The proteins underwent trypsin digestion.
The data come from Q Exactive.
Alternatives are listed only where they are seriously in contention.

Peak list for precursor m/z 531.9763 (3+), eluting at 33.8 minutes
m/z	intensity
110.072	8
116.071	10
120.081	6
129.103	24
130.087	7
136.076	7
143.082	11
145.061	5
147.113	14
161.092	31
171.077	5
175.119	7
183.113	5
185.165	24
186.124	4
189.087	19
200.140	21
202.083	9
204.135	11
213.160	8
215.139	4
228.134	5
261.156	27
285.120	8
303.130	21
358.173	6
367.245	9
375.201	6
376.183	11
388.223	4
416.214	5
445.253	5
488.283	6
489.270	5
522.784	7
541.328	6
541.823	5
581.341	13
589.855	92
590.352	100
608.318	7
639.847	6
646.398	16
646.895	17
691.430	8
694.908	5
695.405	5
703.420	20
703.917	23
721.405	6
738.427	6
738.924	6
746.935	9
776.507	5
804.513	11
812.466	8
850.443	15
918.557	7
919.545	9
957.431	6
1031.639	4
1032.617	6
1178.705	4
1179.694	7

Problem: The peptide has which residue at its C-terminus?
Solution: That is lysine (K).

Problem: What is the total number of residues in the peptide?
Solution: 16 residues.

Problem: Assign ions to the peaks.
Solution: y1-H2O = 129.103 | y1-NH3 = 130.087 | y1 = 147.113 | a2 = 161.092 | b2-H2O = 171.077 | int. VL-CO = 185.165 | y2-H2O = 186.124 | b2 = 189.087 | int. NL-CO = 200.140 | int. SN = 202.083 | y2 = 204.135 | int. VL = 213.160 | int. NL = 228.134 | y3 = 261.156 | b3-H2O = 285.120 | b3 = 303.130 | y4-NH3 = 358.173 | int. PLR = 367.245 | y4 = 375.201 | a4 = 388.223 | b4 = 416.214 | y5 = 488.283 | y11++ = 541.328 | y12-NH3++ = 581.341 | y12++ = 589.855 | y12++ iso1 = 590.352 | y13++ = 646.398 | y13++ iso1 = 646.895 | y14-NH3++ = 694.908 | y14-NH3++ iso1 = 695.405 | y14++ = 703.420 | y14++ iso1 = 703.917 | y15-NH3++ = 738.427 | y15-NH3++ iso1 = 738.924 | y15++ = 746.935 | y9 = 812.466 | y12 = 1178.705

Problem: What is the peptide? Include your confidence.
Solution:
#1 TSNLPLRPGAVLNGGK - 99%

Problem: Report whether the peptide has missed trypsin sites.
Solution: No, none.

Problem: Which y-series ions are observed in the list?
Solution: y1, y2, y3, y4, y5, y9, y11, y12, y13, y14 and y15.